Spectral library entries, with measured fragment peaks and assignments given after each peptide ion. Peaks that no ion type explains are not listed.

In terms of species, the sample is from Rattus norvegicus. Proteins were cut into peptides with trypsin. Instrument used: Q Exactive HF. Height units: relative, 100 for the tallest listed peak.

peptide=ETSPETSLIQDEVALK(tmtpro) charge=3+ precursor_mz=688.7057
143.1179,3 "internal-VA-CO"
171.1128,3 "internal-VA"
185.0921,5 "internal-SP"
199.1077,3 "internal-PE-CO"
201.1234,3 "internal-SL"
213.0870,5 "b2-H2O"
217.0820,3 "internal-DE-CO"
227.0663,6 "internal-DE-H2O"
227.1027,10 "internal-PE"
242.1501,4 "internal-IQ"
244.0928,13 "internal-QD"
245.0769,11 "internal-DE"
300.1191,5 "b3-H2O"
305.2146,9 "cleaved tag"
310.1397,6 "internal-PET-H2O"
328.1505,10 "internal-PET"
344.1427,4 "internal-DEV"
355.1251,5 "internal-QDE-H2O"
357.1771,6 "internal-IQD"
373.1355,9 "internal-QDE"
397.1719,5 "b4-H2O"
415.1823,6 "b4"
451.3201,100 "y1"
526.2143,4 "b5-H2O"
528.2657,6 "internal-PETSL"
564.4043,63 "y2"
627.2628,6 "b6-H2O"
635.4416,66 "y3"
641.3507,6 "internal-PETSLI"
714.2941,6 "b7-H2O"
732.3055,4 "b7"
734.5103,14 "y4"
827.3784,14 "b8-H2O"
845.3895,11 "b8"
863.5521,3 "y5"
940.4623,8 "b9-H2O"
958.4740,10 "b9"
978.5802,5 "y6"
1201.5583,3 "b11"
1219.7227,7 "y8"
1330.6006,3 "b12"
Certainty: high

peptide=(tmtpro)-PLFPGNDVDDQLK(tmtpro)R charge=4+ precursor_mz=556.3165
120.0807,100 "F immonium"
155.0815,9 "internal-PG"
175.1189,7 "y1"
269.1246,5 "internal-PGN"
287.0986,2 "internal-GND"
305.2145,24 "cleaved tag"
374.2733,4 "a1"
384.1517,9 "internal-PGND"
402.2676,2 "b1"
487.3565,35 "a2"
515.3513,97 "b2"
590.3958,2 "y2-NH3"
598.2474,2 "internal-PGNDVD"
607.4189,1 "y2"
634.4252,22 "a3"
662.4202,39 "b3"
703.4796,1 "y3-NH3"
831.5374,1 "y4-NH3"
848.5634,16 "y4"
963.5903,15 "y5"
1061.5959,3 "y6-NH3"
1078.6177,16 "y6"
1177.6864,23 "y7"
1292.7135,12 "y8"
1389.7332,5 "y9-NH3"
1406.7566,20 "y9"
1446.7554,15 "y10-NH3"
1463.7775,69 "y10"
1543.8055,7 "y11-NH3"
1560.8291,12 "y11"
Certainty: high